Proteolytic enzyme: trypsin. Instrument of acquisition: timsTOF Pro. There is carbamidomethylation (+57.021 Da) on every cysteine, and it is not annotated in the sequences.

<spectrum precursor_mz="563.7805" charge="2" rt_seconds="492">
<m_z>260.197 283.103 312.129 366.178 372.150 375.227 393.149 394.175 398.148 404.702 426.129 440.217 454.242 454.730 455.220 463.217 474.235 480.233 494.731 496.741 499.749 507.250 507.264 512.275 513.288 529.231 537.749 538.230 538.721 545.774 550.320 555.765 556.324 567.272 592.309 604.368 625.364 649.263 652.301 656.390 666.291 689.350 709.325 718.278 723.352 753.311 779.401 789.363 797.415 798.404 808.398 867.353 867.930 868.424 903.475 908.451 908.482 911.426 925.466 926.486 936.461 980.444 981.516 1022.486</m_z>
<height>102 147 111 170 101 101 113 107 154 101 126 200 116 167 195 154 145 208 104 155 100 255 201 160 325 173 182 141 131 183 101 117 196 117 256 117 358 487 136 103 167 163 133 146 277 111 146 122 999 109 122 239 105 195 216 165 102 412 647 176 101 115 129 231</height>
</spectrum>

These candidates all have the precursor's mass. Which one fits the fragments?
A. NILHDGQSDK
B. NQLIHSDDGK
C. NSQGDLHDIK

(C)
Count of matched b and y ions: 1 for A, 3 for B and 8 for C.

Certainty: firm, 99%
Assignments: {"y2": 260.197, "b3-H2O": 312.129, "internal DLH": 366.178, "y3": 375.227, "y8-H2O²⁺": 454.242, "y8-NH3²⁺": 454.730, "y4": 512.275, "y5": 625.364, "y7-H2O": 779.401, "y7": 797.415, "b8": 867.353, "y8-NH3": 908.451, "y8": 925.466, "b9": 980.444}